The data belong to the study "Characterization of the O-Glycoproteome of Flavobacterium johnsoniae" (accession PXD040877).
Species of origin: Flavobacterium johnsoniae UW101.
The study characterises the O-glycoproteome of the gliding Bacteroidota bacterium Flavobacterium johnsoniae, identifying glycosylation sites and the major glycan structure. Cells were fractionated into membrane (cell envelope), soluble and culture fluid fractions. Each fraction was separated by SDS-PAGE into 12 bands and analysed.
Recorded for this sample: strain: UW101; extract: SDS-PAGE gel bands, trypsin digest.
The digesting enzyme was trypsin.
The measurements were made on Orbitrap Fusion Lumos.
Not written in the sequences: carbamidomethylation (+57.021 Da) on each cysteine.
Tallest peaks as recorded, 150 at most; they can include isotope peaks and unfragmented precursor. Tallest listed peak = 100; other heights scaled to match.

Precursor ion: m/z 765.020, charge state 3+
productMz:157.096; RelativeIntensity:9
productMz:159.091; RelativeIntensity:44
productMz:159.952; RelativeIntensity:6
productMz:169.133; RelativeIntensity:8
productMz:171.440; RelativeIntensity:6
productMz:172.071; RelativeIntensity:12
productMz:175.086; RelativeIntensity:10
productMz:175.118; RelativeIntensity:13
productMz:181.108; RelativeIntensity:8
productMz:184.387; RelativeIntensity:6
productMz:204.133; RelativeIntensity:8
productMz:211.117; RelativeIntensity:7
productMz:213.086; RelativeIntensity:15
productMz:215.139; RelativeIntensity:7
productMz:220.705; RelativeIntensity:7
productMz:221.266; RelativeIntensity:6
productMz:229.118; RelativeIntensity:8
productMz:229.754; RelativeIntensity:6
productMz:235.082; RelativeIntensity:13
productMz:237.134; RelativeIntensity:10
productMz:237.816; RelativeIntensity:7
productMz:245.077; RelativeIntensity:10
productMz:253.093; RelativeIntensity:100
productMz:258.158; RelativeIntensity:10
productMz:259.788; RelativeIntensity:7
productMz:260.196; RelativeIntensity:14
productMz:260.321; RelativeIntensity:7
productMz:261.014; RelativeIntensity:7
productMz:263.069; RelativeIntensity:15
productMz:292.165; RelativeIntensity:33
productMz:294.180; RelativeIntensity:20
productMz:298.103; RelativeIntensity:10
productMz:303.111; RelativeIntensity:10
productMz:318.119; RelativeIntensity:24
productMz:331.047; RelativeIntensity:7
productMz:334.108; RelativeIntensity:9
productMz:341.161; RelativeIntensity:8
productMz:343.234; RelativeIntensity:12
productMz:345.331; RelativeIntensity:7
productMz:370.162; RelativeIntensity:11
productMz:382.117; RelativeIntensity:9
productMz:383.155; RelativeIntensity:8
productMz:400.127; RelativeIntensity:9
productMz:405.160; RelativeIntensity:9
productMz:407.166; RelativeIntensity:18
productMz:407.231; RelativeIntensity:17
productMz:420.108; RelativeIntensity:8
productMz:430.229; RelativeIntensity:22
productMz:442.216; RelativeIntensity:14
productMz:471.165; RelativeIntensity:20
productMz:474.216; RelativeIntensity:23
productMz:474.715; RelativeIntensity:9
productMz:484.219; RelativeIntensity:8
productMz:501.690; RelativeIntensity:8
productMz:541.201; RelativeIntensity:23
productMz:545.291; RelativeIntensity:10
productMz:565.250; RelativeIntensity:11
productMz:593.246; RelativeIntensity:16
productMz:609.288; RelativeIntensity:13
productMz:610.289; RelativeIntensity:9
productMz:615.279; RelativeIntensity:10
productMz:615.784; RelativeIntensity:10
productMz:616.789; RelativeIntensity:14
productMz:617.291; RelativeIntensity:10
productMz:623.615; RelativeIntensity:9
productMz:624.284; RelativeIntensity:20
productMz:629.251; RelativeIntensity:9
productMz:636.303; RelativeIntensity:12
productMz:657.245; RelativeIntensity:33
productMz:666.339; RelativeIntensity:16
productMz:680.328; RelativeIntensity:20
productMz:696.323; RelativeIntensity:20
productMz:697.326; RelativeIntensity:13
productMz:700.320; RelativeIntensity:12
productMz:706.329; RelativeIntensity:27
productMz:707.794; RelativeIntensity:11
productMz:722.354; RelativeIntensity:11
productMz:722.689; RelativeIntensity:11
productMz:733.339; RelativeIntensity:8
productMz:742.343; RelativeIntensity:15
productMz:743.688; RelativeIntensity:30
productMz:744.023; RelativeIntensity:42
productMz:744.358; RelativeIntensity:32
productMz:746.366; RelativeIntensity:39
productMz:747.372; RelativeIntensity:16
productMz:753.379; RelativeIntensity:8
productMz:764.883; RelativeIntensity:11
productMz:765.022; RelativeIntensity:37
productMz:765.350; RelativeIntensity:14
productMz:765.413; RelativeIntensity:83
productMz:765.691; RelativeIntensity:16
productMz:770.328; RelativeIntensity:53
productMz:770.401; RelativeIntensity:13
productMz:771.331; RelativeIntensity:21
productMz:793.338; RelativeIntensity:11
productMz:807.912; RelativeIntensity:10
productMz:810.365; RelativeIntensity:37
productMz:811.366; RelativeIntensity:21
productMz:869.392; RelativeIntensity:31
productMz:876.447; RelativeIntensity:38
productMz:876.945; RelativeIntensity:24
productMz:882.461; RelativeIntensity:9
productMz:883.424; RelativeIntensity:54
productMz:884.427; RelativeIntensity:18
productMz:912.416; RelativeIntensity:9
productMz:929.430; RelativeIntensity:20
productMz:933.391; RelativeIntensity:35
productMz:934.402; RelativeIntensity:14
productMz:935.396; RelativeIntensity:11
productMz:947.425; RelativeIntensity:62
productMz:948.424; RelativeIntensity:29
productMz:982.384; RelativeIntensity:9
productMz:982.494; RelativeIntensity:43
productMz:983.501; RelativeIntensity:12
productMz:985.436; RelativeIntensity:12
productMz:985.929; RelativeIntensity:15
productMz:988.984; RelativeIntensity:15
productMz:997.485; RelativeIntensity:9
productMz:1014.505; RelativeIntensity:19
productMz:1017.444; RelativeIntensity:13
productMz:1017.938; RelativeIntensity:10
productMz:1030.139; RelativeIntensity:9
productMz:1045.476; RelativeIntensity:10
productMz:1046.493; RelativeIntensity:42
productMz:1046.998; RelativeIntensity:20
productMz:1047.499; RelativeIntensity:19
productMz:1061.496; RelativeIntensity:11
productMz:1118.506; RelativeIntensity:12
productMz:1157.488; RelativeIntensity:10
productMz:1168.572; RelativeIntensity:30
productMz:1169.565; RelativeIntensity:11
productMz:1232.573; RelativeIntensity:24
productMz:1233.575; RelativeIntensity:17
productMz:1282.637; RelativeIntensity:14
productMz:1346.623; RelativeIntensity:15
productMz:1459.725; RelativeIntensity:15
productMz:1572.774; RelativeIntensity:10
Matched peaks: 260.20 is y2 | 407.23 is y3 | 609.29 is y5 | 696.32 is y6 | 810.37 is y7 | 947.43 is y8 | 474.22 is y8++ | 1046.49 is y9 | 1232.57 is y10 | 616.79 is y10++ | 253.09 is b2 | 400.13 is b3 | 471.17 is b4 | 657.25 is b5 | 770.33 is b6 | 933.39 is b7 | 1061.50 is b8 | 624.28 is b9++ | 1346.62 is b10 | 742.34 is b11++ | 1017.44 is b16++ | 343.23 is y3-CH4SO | 545.29 is y5-CH4SO | 746.37 is y7-CH4SO | 793.34 is y7-NH3 | 883.42 is y8-CH4SO | 442.22 is y8-CH4SO++ | 982.49 is y9-CH4SO | 1168.57 is y10-CH4SO | 1459.73 is y12-CH4SO | 235.08 is b2-H2O | 382.12 is b3-H2O | 407.17 is b4-CH4SO | 593.25 is b5-CH4SO | 706.33 is b6-CH4SO | 869.39 is b7-CH4SO | 997.49 is b8-CH4SO | 615.28 is b9-H2O++ | 1282.64 is b10-CH4SO | 733.34 is b11-H2O++ | 629.25 is a5 | 743.69 is parent-CH4SO+++ | 765.02 is parent+++ | 237.13 is internal VH | 263.07 is internal DM(ox) | 292.17 is internal YK | 334.11 is internal DM(ox)A | 405.16 is internal M(ox)AW | 159.09 is Imm-W | 474.72 is y8++ M+1 | 610.29 is y5 M+1 | 615.78 is b9-H2O++ M+1 | 617.29 is y10++ M+1 | 697.33 is y6 M+1 | 744.02 is parent-CH4SO+++ M+1 | 744.36 is parent-CH4SO+++ M+2 | 747.37 is y7-CH4SO M+1 | 765.35 is parent+++ M+1 | 765.69 is parent+++ M+2 | 771.33 is b6 M+1 | 811.37 is y7 M+1 | 884.43 is y8-CH4SO M+1 | 934.40 is b7 M+1 | 948.42 is y8 M+1 | 983.50 is y9-CH4SO M+1 | 1017.94 is b16++ M+1 | 1047.50 is y9 M+1 | 1169.57 is y10-CH4SO M+1 | 1233.58 is y10 M+1
Call: HDM(ox)AWIYKWVHNSSDM(ox)IK
Est. probability: 99%
Competing matches: none
Modified residues: oxidation on M3 and oxidation on M16; Explained intensity: 64%; Cleavages seen: 14 of 17; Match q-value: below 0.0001; Observed mass: 2292.038 Da; Residues the ladder does not order: H1-D2, S14-D15, I17-K18